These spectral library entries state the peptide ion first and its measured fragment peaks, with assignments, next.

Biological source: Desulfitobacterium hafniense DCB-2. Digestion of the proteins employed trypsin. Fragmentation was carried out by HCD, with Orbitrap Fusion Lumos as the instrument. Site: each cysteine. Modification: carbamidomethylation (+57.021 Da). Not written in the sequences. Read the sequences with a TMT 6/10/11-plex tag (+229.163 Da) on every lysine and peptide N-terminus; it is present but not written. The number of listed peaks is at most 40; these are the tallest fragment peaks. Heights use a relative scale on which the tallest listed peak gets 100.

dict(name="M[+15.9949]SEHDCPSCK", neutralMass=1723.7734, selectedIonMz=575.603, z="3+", peaks=[(720.39, 100, "y4"), (391.19, 63), (529.28, 60, "b3-CH4SO"), (623.34, 57, "y3"), (110.07, 53, "imm H"), (536.31, 44, "y2"), (376.28, 35, "y1"), (230.17, 33, "tag ion"), (423.19, 32, "b5++"), (781.37, 31, "b5-CH4SO"), (333.68, 28), (351.68, 24), (457.21, 22), (593.28, 22, "b3"), (880.43, 20, "y5"), (360.70, 19, "y4++"), (501.29, 19), (471.20, 17), (365.67, 17, "b4++"), (133.04, 13, "imm C(cam)"), (425.70, 13), (253.09, 11, "int HD"), (995.45, 10, "y6"), (489.21, 10), (355.20, 10), (554.94, 10), (666.34, 10, "b4-CH4SO"), (399.70, 9), (638.35, 9), (913.41, 8), (178.26, 8), (319.68, 7), (400.24, 7, "b2-CH4SO"), (133.06, 7), (554.27, 6, "parent-CH4SO+++"), (845.37, 6, "b5"), (633.33, 6), (157.10, 6, "int PS-CO"), (185.09, 6, "int PS"), (387.20, 6)])
ID confidence: 0.99